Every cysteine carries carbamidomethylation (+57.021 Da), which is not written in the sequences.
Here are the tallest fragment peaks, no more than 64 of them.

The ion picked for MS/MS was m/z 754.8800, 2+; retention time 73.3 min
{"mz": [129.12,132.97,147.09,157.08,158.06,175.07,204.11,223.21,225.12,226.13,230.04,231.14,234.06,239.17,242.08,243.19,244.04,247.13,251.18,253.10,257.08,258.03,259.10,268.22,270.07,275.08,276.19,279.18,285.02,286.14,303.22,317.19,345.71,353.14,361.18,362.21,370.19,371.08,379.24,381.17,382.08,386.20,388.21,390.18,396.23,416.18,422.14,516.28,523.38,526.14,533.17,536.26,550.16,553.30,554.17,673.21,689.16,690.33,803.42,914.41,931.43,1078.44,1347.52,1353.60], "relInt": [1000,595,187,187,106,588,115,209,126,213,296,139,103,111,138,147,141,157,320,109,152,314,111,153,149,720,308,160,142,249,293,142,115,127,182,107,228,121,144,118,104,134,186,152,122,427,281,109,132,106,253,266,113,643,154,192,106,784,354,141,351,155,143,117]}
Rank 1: GVCNFQIHHLQR
Estimated confidence: 0.99
Runners-up: none
Mods: only the fixed ones | Molecular formula: C65H101N23O17S | Calculated mass: 1507.7467 Da | Mass error: -0.8 ppm | Explained intensity: 40% | Bonds covered: 10 of 11 | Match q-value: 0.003 | Organism: Escherichia coli | Observed mass: 1507.745 Da | Specificity: one end was not made by the enzyme | Order taken from the database: G1-V2
Ions assigned:
129.12  a2
690.33  y5
553.30  y4
175.07  y1
416.18  y3
803.42  y6
931.43  y7
303.22  y2
536.26  y4-NH3
286.14  y2-NH3
157.08  b2
1078.44  y8
554.17  y4 M+1
317.19  b3
550.16  a5
689.16  b6-NH3

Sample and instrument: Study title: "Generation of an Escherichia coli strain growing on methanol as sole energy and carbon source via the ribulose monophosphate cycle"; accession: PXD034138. Sample species: Escherichia coli. Conditions of this sample: material: cells. Digestion: trypsin. Data were collected on Orbitrap Fusion Lumos. MS2 resolution: low (0.5 m/z tolerance).